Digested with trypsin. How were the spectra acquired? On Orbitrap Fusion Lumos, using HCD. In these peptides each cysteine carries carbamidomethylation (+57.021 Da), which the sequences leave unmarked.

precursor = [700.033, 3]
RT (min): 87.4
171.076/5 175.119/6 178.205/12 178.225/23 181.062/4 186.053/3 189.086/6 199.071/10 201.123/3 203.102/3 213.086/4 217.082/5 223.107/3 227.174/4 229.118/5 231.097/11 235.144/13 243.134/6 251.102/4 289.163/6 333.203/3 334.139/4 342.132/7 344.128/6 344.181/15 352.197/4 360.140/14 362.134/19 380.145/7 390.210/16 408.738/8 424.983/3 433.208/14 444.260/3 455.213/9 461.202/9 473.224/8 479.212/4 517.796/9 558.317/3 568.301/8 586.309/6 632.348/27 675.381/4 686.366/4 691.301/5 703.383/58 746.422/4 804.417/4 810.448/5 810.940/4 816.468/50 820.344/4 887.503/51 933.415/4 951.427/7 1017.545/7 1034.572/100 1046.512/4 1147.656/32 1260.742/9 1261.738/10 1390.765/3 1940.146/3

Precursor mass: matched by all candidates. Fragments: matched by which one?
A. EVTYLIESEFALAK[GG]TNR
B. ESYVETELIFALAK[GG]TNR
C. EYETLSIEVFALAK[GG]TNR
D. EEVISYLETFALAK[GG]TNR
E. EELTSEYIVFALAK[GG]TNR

Option B: ESYVETELIFALAK[GG]TNR. How many b and y ions match? 13 for A, 19 for B, 12 for C, 12 for D and 13 for E.

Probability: 99%
Peak labels: 175.119 = y1; 189.086 = a2; 199.071 = b2-H2O; 201.123 = int(VE-CO); 203.102 = int(ET-CO); 213.086 = int(ET-H2O); 217.082 = b2; 223.107 = int(SY-CO); 227.174 = int(LI); 229.118 = int(VE); 231.097 = int(ET); 243.134 = int(EL); 251.102 = int(SY); 289.163 = y2; 342.132 = int(ETE-H2O); 344.181 = int(TEL); 352.197 = y5++; 360.140 = int(ETE); 362.134 = b3-H2O; 380.145 = b3; 390.210 = y3; 408.738 = y6++; 444.260 = y7++; 461.202 = b4-H2O; 473.224 = int(ETEL); 479.212 = b4; 517.796 = y8++; 632.348 = y4; 686.366 = y5-NH3; 703.383 = y5; 810.448 = y13++; 816.468 = y6; 820.344 = b7-H2O; 887.503 = y7; 933.415 = b8-H2O; 951.427 = b8; 1017.545 = y8-NH3; 1034.572 = y8; 1046.512 = b9-H2O; 1147.656 = y9; 1260.742 = y10; 1261.738 = y10 M+1